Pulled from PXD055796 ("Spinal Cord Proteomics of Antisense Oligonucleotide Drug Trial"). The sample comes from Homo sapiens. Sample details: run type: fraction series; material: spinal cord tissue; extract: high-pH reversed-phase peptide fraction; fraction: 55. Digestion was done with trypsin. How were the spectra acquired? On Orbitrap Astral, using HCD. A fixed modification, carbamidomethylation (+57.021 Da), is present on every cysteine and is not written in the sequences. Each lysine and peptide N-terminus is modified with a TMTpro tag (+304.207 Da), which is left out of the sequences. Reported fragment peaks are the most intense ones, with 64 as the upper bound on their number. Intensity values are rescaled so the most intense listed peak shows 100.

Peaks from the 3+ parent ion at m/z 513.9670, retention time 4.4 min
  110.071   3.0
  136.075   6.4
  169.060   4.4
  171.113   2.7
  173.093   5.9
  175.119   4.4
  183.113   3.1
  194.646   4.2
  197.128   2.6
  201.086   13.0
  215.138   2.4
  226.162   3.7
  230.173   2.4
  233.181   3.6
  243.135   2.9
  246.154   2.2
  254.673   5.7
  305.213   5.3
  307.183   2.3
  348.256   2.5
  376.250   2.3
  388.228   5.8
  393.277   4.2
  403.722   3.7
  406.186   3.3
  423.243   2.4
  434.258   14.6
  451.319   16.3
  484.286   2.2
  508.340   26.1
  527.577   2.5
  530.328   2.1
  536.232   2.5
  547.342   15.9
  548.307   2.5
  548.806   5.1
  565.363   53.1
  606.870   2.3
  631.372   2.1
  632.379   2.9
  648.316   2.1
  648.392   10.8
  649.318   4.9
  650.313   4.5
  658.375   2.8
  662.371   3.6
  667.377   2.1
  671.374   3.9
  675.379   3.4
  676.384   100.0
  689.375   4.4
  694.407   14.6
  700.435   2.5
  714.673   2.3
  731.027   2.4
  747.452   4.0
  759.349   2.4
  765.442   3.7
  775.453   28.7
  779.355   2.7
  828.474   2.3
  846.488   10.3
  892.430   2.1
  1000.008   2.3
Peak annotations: 451.319: y1 +K | 226.162: y1^2 | 508.340: y2 +G | 254.673: y2^2 | 565.363: y3 +G | 694.407: y4 +E | 765.442: y5 +A | 434.258: b1 +E | 547.342: b2 +L | 676.384: b3 +E | 775.453: b4 +V | 846.488: b5 +A | 658.375: b3-H2O | 828.474: b5-H2O | 648.392: a3 | 747.452: a4 | 171.113: int. VA | 173.093: int. AE-CO | 201.086: int. AE | 215.138: int. LE-CO | 243.135: int. LE | 305.213: cleaved tag
Shortlist:
1) ELEVAEGGK 99%
Mods: only the fixed ones
Formula: C55[13C]14H116N12[15N]4O22
Error: -0.6 ppm
Cleavages seen: 8 of 8
Protein match: Hsp90 co-chaperone Cdc37 (CDC37, Q16543)
Location: 70-78
Organism: Homo sapiens